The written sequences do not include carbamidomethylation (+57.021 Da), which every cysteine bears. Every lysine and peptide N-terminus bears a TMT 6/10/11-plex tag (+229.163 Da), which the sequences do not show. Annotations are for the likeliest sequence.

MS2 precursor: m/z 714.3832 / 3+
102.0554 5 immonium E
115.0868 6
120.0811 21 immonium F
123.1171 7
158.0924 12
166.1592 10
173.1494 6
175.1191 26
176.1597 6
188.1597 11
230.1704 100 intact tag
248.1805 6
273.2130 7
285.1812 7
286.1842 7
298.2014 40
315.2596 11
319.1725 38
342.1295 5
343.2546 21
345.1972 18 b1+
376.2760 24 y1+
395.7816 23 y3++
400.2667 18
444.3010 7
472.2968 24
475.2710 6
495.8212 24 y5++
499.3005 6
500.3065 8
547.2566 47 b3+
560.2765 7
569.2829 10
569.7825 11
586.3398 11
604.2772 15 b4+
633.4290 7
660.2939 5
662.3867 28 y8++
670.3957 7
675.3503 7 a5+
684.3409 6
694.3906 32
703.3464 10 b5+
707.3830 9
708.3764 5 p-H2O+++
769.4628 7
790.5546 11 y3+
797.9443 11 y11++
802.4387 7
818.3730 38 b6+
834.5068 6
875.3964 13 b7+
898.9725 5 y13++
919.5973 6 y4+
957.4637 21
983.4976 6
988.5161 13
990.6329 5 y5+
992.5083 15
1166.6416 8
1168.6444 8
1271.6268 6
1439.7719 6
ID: DSDGVDGFEAEGKK
Conf.: 99%
Elemental formula: C84[13C]12H152N19[15N]3O32
Intensity explained: 45%
Bonds covered: 10 of 13
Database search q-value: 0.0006
From protein: Zinc finger RNA-binding protein (Zfr, O88532)
Location: 1053-1066
Organism: Mus musculus
Order not shown by the fragments: S2-D3, F8-E9, G12-K13

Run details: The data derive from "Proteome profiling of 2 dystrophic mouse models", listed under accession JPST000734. Sample organism: Mus musculus. Proteins were digested with trypsin. Acquisition: HCD on Q Exactive.